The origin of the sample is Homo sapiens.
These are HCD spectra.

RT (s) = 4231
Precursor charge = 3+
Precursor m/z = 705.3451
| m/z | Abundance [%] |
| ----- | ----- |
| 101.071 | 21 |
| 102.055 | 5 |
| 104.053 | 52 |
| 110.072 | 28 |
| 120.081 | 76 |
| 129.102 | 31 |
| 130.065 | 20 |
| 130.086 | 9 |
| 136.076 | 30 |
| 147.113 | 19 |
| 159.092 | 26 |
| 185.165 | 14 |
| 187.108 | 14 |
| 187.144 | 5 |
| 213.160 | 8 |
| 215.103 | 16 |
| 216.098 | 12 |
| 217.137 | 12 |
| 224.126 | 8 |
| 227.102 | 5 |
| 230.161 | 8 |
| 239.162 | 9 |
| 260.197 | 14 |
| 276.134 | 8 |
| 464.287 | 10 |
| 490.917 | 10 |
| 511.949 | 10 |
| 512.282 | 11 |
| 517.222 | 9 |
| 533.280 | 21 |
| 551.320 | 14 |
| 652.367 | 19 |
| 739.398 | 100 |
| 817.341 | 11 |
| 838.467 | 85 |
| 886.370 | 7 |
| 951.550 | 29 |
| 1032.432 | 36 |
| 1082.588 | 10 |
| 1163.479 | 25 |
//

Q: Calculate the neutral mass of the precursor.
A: Result 2113.013 Da; calc: (m/z − 1.00728) × 3.

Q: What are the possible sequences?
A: FQSHMWSQMLVSTSGFLK, very strong, 99%

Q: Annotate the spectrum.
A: 147.113 [y1], 260.197 [y2], 464.287 [y4], 551.320 [y5], 652.367 [y6], 739.398 [y7], 838.467 [y8], 951.550 [y9], 1082.588 [y10], 276.134 [b2], 817.341 [b6], 1032.432 [b8], 1163.479 [b9], 129.102 [y1-H2O], 130.086 [y1-NH3], 886.370 [b7-H2O], 185.165 [int. LV-CO], 187.108 [int. VS], 213.160 [int. LV], 216.098 [int. QS], 101.071 [immonium Q], 104.053 [immonium M], 110.072 [immonium H], 120.081 [immonium F], 159.092 [immonium W]

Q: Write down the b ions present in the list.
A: b2, b6, b8 and b9.

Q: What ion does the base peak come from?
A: Peak m/z 739.398 -> y7: the last 7 residues (STSGFLK), charge 1+.